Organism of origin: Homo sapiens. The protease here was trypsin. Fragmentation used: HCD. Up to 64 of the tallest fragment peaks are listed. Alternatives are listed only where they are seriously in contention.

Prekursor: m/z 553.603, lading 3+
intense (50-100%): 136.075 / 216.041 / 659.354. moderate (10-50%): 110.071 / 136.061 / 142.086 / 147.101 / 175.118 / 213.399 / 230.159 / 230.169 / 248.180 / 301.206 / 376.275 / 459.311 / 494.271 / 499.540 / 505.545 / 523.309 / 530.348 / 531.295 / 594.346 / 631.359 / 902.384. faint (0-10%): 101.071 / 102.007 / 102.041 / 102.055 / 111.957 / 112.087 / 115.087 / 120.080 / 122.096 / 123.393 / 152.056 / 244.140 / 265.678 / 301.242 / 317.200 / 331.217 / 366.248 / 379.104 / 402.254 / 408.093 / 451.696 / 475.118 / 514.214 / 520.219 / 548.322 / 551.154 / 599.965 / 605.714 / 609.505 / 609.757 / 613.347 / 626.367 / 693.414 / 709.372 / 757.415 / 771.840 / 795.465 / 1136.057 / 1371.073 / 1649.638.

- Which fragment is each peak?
  376.275 (y1 +K[TMT6plex]), 523.309 (y2 +M[Oxidation]), 594.346 (y3 +A), 757.415 (y4 +Y), 301.206 (b1 +[TMT6plex]-A), 402.254 (b2 +T), 531.295 (b3 +E), 659.354 (b4 +Q), 902.384 (b5 +Y[Phospho]), 459.311 (y2-CH4SO), 530.348 (y3-CH4SO), 693.414 (y4-CH4SO), 631.359 (a4), 101.071 (Q immonium), 102.055 (E immonium), 136.075 (Y immonium), 216.041 (Y(ph) immonium), 230.169 (tag ion)

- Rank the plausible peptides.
    [TMT6plex]-ATEQY[Phospho]YAM[Oxidation]K[TMT6plex] | 0.99

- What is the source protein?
  cAMP-dependent protein kinase catalytic subunit beta (PRKACB, P22694), residues 65 to 73.

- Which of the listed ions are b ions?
  b1, b2, b3, b4 and b5.